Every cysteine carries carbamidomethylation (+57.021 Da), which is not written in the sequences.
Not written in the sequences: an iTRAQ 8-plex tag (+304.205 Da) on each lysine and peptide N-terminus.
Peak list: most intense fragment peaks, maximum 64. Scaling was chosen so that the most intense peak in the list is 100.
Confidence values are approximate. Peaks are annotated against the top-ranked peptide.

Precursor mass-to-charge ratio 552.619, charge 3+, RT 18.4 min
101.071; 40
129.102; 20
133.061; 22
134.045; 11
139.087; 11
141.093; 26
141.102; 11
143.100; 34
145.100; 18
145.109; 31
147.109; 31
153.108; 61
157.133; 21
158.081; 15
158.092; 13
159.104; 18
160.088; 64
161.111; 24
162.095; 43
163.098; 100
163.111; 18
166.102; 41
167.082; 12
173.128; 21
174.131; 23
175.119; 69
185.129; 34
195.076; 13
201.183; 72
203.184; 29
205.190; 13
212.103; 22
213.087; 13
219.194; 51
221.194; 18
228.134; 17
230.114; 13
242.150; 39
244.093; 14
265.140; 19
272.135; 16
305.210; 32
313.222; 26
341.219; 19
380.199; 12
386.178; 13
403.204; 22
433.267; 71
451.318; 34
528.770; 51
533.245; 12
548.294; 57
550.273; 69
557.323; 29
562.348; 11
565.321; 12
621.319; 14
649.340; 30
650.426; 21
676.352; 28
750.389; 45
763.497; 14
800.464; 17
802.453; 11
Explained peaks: y1 +R 175.119; y3 +NN 403.204; y4 +F 550.273; y5 +V 649.340; y6 +T 750.389; b1 +Q 433.267; b2 +D 548.294; y1-17 158.092; y2-17 272.135; y3-17 386.178; y4-17 533.245; imm(Q) 101.071; whole tag 305.210
Sequence: QDETQTVFNNR (prob. 90%)
Modified residues: only the fixed ones
Molecular formula: C62[13C]7H110N21[15N]O25
Calculated monoisotopic mass: 1654.8218 Da
Share of listed intensity explained: 27%
Cleavages seen: 7 of 10
Source protein: Porin type major outer membrane protein (MAE_27990, B0JJH9)
Protein positions: 218-228
Order not fixed by the main ion series: E3-Q5

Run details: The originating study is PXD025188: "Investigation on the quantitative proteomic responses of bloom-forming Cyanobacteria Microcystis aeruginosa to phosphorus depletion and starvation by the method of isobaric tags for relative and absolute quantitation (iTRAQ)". The origin of the sample is Microcystis aeruginosa. Experimental condition: strain: FACHB-905; material: cells; medium: BG-11 with varied phosphorus; time: 7 days; mixed conditions: phosphorus 5.4 mg/L (2 replicates), 0.054 mg/L (3 replicates), 0 mg/L (3 replicates); fraction: SCX fraction 5. Proteolysis was carried out with trypsin. Acquisition details: instrument Q Exactive HF, fragmentation HCD.